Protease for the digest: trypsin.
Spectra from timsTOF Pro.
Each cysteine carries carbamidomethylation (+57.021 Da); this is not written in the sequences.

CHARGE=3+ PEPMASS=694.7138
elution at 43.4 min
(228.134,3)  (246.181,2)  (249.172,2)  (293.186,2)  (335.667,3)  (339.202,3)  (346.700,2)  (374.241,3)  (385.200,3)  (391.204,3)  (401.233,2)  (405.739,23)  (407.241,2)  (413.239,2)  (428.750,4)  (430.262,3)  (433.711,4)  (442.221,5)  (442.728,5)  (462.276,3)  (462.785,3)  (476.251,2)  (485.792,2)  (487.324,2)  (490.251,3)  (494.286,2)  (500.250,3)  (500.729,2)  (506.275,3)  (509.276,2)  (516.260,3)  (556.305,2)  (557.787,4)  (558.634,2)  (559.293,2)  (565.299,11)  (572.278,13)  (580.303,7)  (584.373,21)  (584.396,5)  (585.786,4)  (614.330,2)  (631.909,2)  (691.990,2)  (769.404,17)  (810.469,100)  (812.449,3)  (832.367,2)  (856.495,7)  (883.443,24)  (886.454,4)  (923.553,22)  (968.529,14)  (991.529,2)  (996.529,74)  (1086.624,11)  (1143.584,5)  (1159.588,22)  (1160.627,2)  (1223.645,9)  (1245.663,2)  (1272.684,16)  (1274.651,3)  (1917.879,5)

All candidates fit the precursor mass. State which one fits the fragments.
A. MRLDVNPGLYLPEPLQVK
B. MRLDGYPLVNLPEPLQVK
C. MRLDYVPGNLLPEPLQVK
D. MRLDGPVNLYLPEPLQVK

D. Count the b and y ions that match: 18 for A, 14 for B, 14 for C and 21 for D.

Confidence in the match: 90%
Identified fragments:
y2: 246.181
y3: 374.241
y4: 487.324
y5: 584.373
y7: 810.469
y7^2: 405.739
y8: 923.553
y8^2: 462.276
y9: 1086.624
b3: 401.233
b4: 516.260
b6^2: 335.667
b7: 769.404
b7^2: 385.200
b8: 883.443
b8^2: 442.221
b9: 996.529
b10: 1159.588
b10^2: 580.303
b11: 1272.684
b17^2: 968.529
b8-NH3^2: 433.711
b9-NH3^2: 490.251
internal-NL: 228.134
internal-PLQ: 339.202
internal-PEPLQ: 565.299